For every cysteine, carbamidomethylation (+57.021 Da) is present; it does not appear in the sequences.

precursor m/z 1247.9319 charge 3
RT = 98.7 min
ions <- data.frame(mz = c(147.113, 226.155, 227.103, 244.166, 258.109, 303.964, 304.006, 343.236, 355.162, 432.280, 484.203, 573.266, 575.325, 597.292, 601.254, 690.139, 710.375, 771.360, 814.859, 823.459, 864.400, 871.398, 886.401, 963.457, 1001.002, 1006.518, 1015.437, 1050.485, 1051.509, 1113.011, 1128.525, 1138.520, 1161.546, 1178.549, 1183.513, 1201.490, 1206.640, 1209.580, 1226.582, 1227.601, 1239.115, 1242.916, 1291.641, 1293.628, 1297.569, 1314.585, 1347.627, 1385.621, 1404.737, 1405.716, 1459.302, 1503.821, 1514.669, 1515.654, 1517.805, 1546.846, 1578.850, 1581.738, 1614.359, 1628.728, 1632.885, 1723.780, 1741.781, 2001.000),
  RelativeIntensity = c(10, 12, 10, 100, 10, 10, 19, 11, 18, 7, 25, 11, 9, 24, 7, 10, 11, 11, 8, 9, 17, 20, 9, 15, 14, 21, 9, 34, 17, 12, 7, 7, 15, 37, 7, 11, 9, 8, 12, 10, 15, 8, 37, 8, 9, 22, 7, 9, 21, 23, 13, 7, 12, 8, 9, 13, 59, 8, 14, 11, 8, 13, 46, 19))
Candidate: EERGEAVDEGEIAENLPEQEILIQSVCETMVPK
Confidence: 0.99
Alternative assignments: nothing close
Modifications: only the fixed ones
Monoisotopic mass: 3740.7761 Da
Mass error: -0.6 ppm
Backbone bonds with an ion: 21 of 32
Protein match: Cytoplasmic dynein 1 heavy chain 1 (DYNC1H1, E1BDX8)
Location: 2141-2173
Assignments: {"y1": 147.11, "y2-H2O": 226.16, "int PE": 227.10, "y2": 244.17, "int EQ": 258.11, "y3": 343.24, "int PEQ": 355.16, "int PEQE": 484.20, "a5": 573.27, "y5": 575.33, "int PEQEI": 597.29, "b5": 601.25, "int PEQEIL": 710.38, "b7": 771.36, "b15 2+": 814.86, "y7": 864.40, "b16 2+": 871.40, "b8": 886.40, "y8": 963.46, "y17 2+": 1001.00, "b9": 1015.44, "y9": 1050.49, "b20 2+": 1113.01, "y10-NH3": 1161.55, "y10": 1178.55, "b11": 1201.49, "y11": 1291.64, "b12-NH3": 1297.57, "b12": 1314.59, "b13": 1385.62, "y12": 1404.74, "b14": 1514.67, "y13": 1517.81, "b15": 1628.73, "b16-H2O": 1723.78, "b16": 1741.78, "y17": 2001.00}

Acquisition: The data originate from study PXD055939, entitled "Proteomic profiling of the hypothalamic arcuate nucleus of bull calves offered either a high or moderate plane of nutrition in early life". Biological source: Bos taurus. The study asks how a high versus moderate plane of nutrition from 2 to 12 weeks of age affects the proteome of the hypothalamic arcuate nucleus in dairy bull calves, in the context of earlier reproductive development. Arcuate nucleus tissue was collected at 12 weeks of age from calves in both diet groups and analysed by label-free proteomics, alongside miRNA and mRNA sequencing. Conditions of this sample: material: hypothalamic arcuate nucleus. Protein cleavage by trypsin. Fragmentation by HCD; spectra measured on Q Exactive HF.